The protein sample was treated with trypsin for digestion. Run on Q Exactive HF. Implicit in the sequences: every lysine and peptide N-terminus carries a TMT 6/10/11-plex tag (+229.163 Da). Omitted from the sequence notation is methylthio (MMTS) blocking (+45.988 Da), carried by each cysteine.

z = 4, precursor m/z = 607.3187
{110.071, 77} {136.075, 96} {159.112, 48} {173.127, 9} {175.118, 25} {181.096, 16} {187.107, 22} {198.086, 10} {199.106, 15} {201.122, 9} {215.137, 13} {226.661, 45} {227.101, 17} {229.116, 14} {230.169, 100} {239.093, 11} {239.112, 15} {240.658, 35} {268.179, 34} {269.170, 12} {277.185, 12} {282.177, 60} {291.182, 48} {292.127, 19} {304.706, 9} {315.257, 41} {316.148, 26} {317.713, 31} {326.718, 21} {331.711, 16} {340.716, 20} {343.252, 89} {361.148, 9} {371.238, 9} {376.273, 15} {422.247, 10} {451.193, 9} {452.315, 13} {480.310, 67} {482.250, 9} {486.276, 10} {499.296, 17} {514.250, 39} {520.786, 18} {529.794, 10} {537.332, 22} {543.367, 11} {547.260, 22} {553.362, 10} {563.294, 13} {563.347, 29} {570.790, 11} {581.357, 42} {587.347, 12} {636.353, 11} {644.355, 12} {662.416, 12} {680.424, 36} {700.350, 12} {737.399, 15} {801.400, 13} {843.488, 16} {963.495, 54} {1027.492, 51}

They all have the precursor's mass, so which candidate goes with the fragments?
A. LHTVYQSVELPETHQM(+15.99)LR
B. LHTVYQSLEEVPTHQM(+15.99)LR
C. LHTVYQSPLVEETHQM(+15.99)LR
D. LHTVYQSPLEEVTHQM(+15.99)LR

A, sequence LHTVYQSVELPETHQM(+15.99)LR.

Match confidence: high
Assigned peaks:
175.12  y1
563.29  y4
700.35  y5
801.40  y6
1027.49  y8
514.25  y8^2+
570.79  y9^2+
343.25  b1
480.31  b2
240.66  b2^2+
581.36  b3
291.18  b3^2+
680.42  b4
340.72  b4^2+
843.49  b5
422.25  b5^2+
486.28  b6^2+
529.79  b7^2+
371.24  y3-CH4SO
499.30  y4-CH4SO
636.35  y5-CH4SO
737.40  y6-CH4SO
963.50  y8-CH4SO
482.25  y8-CH4SO^2+
563.35  b3-H2O
282.18  b3-H2O^2+
662.42  b4-H2O
331.71  b4-H2O^2+
520.79  b7-H2O^2+
315.26  a1
452.32  a2
553.36  a3
159.11  int SV-CO
173.13  int TV-CO
187.11  int SV
199.11  int PE-CO
201.12  int TV
227.10  int PE
229.12  int VE
239.11  int HT
292.13  int YQ
316.15  int SVE
110.07  immonium H
136.08  immonium Y
230.17  tag ion